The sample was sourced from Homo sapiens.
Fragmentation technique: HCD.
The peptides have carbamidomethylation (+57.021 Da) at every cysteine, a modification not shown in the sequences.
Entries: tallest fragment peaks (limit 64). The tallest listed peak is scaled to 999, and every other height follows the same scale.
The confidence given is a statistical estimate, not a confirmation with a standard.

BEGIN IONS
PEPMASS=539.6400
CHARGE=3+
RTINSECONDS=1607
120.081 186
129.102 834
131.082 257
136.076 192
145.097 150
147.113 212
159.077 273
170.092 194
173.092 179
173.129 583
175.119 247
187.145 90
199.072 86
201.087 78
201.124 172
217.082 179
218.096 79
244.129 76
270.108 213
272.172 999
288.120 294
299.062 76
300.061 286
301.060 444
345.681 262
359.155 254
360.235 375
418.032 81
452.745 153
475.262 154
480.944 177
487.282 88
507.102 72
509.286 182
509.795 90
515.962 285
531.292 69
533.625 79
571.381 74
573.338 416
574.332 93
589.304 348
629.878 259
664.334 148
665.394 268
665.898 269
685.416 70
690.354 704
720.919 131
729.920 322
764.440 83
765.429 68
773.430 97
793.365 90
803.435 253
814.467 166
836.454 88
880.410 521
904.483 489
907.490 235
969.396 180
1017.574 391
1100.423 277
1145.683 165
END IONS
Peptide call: TGKANKITITNDKGR
ID confidence: almost certain, 99%
Formula: C67H121N23O23; Calculated monoisotopic mass: 1615.9006 Da; Matched intensity: 34%; Precursor neutral mass: 1615.898 Da; Order not shown by the fragments: T1-G2, K3-N5, K13-G14
Matched peaks: 131.082 is a2, 159.077 is b2, 175.119 is y1, 345.681 is y6++, 360.235 is y3, 452.745 is y8++, 475.262 is y4, 509.286 is y9++, 573.338 is y10++, 589.304 is y5, 690.354 is y6, 720.919 is y13-H2O++, 729.920 is y13++, 803.435 is y7, 814.467 is b8, 904.483 is y8, 1017.574 is y9